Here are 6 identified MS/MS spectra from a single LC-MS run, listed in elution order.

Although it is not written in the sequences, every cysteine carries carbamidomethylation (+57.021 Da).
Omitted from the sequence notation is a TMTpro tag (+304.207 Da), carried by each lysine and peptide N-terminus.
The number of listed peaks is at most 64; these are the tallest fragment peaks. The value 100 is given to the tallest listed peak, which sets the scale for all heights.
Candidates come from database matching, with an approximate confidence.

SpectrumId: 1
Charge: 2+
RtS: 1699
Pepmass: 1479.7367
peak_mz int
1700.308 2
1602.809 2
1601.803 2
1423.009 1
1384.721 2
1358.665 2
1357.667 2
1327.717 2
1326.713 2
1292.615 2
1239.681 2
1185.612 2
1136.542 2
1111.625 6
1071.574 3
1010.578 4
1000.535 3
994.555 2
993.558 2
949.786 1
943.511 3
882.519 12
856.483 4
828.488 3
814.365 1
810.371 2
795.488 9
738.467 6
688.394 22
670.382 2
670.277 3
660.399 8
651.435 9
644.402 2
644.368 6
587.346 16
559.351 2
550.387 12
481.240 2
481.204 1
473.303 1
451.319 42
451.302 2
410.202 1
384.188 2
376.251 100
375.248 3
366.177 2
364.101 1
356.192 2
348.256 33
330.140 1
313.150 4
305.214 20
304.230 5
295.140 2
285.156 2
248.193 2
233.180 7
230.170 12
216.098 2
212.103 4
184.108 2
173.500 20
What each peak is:
- y1 +K, 451.319
- y2 +V, 550.387
- y3 +T, 651.435
- y4 +S, 738.467
- y5 +G, 795.488
- y6 +S, 882.519
- y7 +Q, 1010.578
- y8 +T, 1111.625
- y9 +Q, 1239.681
- y10 +S, 1326.713
- y13 +GSM, 1601.803
- b1 +A, 376.251
- b2 +P, 473.303
- b3 +N, 587.346
- b4 +T, 688.394
- b6 +PA, 856.483
- b7 +S, 943.511
- b8 +G, 1000.535
- b9 +A, 1071.574
- b10 +N, 1185.612
- b12 +GD, 1357.667
- y7-17, 993.558
- b4-18, 670.382
- a1, 348.256
- a3, 559.351
- a4, 660.399
- a6, 828.488
- internal PN-28, 184.108
- internal PN, 212.103
- internal NT, 216.098
- internal PNT-18, 295.140
- internal PNT, 313.150
- internal SGAN, 330.140
- internal NTPA, 384.188
- internal PNTP, 410.202
- internal PNTPA, 481.240
- whole tag, 305.214
- y10+i, 1327.717
- b12+i, 1358.665
- y13+i, 1602.809
What it could be:
#1 APNTPASGANGDGSMSQTQSGSTVK, 99%

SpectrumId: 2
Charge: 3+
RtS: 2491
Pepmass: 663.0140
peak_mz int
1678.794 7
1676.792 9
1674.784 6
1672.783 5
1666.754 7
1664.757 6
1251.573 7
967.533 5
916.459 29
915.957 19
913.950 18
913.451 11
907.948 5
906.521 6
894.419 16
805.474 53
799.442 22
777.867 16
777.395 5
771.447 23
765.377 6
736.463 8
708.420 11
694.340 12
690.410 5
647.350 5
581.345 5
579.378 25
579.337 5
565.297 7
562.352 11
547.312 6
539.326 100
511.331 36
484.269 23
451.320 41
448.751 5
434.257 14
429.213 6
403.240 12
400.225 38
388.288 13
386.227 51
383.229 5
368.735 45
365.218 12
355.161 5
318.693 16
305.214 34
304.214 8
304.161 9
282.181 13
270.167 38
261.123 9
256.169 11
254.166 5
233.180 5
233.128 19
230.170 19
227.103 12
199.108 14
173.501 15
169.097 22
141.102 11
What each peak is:
- y1 +K, 451.320
- y2^2 +R, 304.214
- y3 +E, 736.463
- y3^2, 368.735
- y6^2 +LED, 547.312
- y8^2 +AE, 647.350
- y10^2 +ME, 777.395
- b1 +E, 434.257
- b2 +M, 565.297
- b3 +E, 694.340
- b4 +A, 765.377
- b5 +E, 894.419
- b8 +LED, 1251.573
- whole tag, 305.214
What it could be:
#1 EMEAELEDERK, 99%
Likely co-fragmented peptide: PHPYPALTPEQK (3+, m/z 662.71): b2 539.326, y2 579.378, y3 708.420, b4 799.442, y4 805.474, y5 906.521, b6 967.533

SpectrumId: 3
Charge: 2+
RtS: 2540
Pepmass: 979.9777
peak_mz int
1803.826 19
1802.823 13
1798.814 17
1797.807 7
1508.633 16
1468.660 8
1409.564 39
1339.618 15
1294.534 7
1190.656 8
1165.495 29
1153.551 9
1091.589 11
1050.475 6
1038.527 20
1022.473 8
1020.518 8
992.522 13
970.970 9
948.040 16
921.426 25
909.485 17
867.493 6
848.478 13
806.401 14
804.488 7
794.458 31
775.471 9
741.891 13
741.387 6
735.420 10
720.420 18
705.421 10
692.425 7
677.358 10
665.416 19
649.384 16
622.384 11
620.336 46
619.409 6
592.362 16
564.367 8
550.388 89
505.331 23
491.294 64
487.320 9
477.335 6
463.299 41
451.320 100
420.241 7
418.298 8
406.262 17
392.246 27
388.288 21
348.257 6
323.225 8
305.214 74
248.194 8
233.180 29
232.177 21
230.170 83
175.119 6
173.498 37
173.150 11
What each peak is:
- y1 +K, 451.320
- y2 +V, 550.388
- y3 +D, 665.416
- y4 +E, 794.458
- y5 +D, 909.485
- y6 +E, 1038.527
- y7 +D, 1153.551
- y9 +GE, 1339.618
- y10 +E, 1468.660
- b1 +W, 491.294
- b2 +E, 620.336
- b3 +G, 677.358
- b4 +E, 806.401
- b5 +D, 921.426
- b6 +E, 1050.475
- b7 +D, 1165.495
- b8 +E, 1294.534
- b9 +D, 1409.564
- b10 +V, 1508.633
- y6-18, 1020.518
- a1, 463.299
- a6, 1022.473
- prec-18^2, 970.970
- whole tag, 305.214
What it could be:
#1 WEGEDEDEDVK, 99%

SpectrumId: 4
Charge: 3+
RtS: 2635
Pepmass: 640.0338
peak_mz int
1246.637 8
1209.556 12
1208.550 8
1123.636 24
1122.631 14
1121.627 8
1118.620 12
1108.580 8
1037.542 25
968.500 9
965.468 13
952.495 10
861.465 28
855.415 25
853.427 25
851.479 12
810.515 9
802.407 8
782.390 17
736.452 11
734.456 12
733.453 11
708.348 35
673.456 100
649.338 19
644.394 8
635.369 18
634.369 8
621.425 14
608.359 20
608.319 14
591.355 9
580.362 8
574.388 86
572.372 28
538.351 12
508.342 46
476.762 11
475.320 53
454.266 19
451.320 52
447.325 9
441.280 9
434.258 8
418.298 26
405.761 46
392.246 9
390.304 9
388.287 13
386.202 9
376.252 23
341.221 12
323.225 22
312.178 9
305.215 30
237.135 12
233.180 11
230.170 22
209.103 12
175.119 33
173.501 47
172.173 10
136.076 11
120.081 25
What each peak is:
- y1 +K, 451.320
- y2 +G, 508.342
- y3 +L, 621.425
- y4 +D, 736.452
- y5 +D, 851.479
- y7 +GE, 1037.542
- y8 +A, 1108.580
- b1 +A, 376.252
- b2 +V, 475.320
- b3 +V, 574.388
- b4 +V, 673.456
- b5 +H, 810.515
- b5^2, 405.761
- b6^2 +A, 441.280
- b10^2, 649.338
- a2, 447.325
- internal HA, 209.103
- internal VH, 237.135
- whole tag, 305.215
What it could be:
#1 AVVVHAGEDDLGK, 99%

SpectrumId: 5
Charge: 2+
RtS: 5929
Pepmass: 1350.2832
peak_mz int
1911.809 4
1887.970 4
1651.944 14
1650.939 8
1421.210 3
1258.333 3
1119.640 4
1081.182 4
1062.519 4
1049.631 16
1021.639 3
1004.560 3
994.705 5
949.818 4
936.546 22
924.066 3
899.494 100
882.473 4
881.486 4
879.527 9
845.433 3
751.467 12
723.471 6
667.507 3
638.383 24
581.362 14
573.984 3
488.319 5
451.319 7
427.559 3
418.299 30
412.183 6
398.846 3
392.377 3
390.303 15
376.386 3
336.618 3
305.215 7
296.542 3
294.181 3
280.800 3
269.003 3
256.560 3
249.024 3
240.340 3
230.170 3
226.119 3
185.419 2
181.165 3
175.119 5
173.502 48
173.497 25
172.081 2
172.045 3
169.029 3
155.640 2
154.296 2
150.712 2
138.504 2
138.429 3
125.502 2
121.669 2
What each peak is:
- y1 +R, 175.119
- y4 +VIT, 488.319
- y8, 899.494
- y15, 1650.939
- b1 +L, 418.299
- b2 +Y, 581.362
- b3 +G, 638.383
- b4 +I, 751.467
- b5 +Q, 879.527
- b6 +G, 936.546
- b7 +I, 1049.631
- y8-18, 881.486
- y8-17, 882.473
- a1, 390.303
- a4, 723.471
- a7, 1021.639
- internal PQ, 226.119
- internal PQGE, 412.183
- whole tag, 305.215
- y15+i, 1651.944
What it could be:
#1 LYGIQGIPTLIVLDPQGEVITR, 90%

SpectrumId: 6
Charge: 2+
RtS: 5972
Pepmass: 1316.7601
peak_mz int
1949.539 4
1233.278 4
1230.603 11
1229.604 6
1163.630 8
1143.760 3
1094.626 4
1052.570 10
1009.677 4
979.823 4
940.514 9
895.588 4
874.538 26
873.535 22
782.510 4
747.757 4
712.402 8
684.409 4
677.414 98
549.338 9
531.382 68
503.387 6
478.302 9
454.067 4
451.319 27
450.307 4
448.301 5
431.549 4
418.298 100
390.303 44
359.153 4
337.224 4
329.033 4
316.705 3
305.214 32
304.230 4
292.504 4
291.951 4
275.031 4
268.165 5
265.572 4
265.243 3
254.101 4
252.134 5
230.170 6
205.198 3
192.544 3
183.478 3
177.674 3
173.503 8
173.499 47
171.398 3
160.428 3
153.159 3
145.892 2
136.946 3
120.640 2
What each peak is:
- y1 +K, 451.319
- y3 +PE, 677.414
- y5 +PV, 873.535
- b1 +I, 418.298
- b2 +L, 531.382
- b5 +PPG, 782.510
- b6 +L, 895.588
- a1, 390.303
- a2, 503.387
- internal PPG, 252.134
- internal PGL, 268.165
- internal PPGLL, 478.302
- internal PPGLLA, 549.338
- whole tag, 305.214
What it could be:
#1 ILPPGLLAYLDSSDPVPEK, 90%

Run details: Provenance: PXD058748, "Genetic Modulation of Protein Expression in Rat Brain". Species: Rattus norvegicus. Conditions of this sample: material: whole brain. The digest was prepared with trypsin. Instrument and fragmentation method: Orbitrap Fusion, HCD.